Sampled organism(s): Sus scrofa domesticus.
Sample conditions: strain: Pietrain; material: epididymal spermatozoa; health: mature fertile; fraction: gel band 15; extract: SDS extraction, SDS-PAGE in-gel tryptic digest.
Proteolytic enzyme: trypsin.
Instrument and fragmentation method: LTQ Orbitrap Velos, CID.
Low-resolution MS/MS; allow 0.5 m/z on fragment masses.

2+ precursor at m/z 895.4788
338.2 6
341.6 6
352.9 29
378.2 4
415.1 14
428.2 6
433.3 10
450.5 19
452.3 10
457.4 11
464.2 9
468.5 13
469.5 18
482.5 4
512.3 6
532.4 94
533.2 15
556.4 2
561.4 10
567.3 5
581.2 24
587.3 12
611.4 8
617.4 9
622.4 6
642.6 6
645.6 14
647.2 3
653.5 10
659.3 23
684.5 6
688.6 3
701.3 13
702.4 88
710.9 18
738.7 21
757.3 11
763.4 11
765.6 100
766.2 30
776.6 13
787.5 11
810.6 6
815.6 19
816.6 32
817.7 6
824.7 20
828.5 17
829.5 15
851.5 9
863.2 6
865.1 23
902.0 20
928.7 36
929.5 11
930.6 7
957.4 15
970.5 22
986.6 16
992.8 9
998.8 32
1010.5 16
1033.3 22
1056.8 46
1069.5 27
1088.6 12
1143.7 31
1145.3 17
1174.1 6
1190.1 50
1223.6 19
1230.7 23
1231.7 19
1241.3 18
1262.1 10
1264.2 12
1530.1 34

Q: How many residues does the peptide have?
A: It has 16 residues.

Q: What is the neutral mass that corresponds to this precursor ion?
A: From (m/z − 1.00728) × 2 we get 1788.943 Da.

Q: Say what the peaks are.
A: y4 at 532.4 | y5 +L at 645.6 | y6 +G at 702.4 | y7 +L at 815.6 | y8 +I at 928.7 | y9 +Q at 1056.8 | y10 +S at 1143.7 | y11 +S at 1230.7 | y14 +PDS at 1530.1 | y14^2+ at 765.6 | b6 at 647.2 | b10 at 1088.6 | y6-18 at 684.5 | b9-18 at 957.4 | y4 isotope at 533.2 | y8 isotope at 929.5 | y11 isotope at 1231.7

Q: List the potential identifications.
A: FLPDSSSQILGLPLM(+15.99)R
Reliability: near certain, 99%
Also possible: none